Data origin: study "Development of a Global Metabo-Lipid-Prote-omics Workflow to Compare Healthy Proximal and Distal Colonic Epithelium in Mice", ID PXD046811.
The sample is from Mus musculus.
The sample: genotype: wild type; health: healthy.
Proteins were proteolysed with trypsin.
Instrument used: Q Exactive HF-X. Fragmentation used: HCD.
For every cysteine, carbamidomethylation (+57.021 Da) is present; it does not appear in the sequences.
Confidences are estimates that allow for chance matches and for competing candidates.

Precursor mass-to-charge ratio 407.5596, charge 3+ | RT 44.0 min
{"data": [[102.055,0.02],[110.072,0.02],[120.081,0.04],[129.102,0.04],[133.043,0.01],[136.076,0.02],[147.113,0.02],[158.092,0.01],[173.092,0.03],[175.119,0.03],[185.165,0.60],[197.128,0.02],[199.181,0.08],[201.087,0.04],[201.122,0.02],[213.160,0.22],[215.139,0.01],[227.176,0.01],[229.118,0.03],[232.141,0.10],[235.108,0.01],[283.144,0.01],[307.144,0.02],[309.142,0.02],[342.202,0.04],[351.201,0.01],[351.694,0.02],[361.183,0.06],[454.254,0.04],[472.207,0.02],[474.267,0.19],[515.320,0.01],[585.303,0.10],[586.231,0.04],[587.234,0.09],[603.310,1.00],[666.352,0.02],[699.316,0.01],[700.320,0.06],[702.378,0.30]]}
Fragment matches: 147.11: y1 +K; 515.32: y5; 454.25: y9²⁺; 201.09: b2 +AE; 129.10: y1-H2O; 201.12: y4-NH3²⁺; 173.09: a2; 102.06: Imm-E; 110.07: Imm-H
Putative peptide: AELPGTHPLASK [fairly high, 90%]
Modified residues: none
Elemental formula: C54H89N15O17
Calculated monoisotopic mass: 1219.6561 Da
Share of listed intensity explained: 7%
Backbone bonds with an ion: 4 of 11
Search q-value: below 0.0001
Precursor neutral mass: 1219.657 Da
Order not shown by the fragments: A1-E2, P4-H7, P8-S11